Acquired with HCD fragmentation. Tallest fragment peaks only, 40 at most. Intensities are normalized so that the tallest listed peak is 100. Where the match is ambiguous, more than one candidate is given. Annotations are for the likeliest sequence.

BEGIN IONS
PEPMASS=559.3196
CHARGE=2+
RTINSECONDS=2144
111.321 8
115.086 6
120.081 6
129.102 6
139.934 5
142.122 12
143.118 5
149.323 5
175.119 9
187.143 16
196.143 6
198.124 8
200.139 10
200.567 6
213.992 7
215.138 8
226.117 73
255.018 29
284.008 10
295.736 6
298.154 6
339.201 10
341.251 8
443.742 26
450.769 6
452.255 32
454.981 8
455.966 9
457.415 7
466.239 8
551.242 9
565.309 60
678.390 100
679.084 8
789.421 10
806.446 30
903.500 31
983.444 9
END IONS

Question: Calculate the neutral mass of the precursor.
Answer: It is 1116.625 Da, since (m/z − 1.00728) × 2 gives that value.

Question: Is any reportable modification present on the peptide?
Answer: No, none to report.

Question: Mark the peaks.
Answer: 175.119 -> y1+; 466.239 -> y3+; 565.309 -> y4+; 678.390 -> y5+; 806.446 -> y6+; 903.500 -> y7+; 452.255 -> y7++; 215.138 -> b2+; 789.421 -> y6-NH3+; 443.742 -> y7-NH3++; 187.143 -> a2+; 198.124 -> internal PQ-CO; 226.117 -> internal PQ; 339.201 -> internal PQI

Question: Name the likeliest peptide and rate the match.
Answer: LTPQIVQYR, probability 0.99

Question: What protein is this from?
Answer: Transcription termination factor 2, mitochondrial (MTERF2, Q49AM1), residues 325 to 333.

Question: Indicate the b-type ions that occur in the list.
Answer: b2.

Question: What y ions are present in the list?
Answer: y1, y3, y4, y5, y6 and y7.

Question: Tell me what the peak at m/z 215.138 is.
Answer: Ion: b2+. m/z: 215.138. Corresponds to the first 2 residues (LT), charge 1+.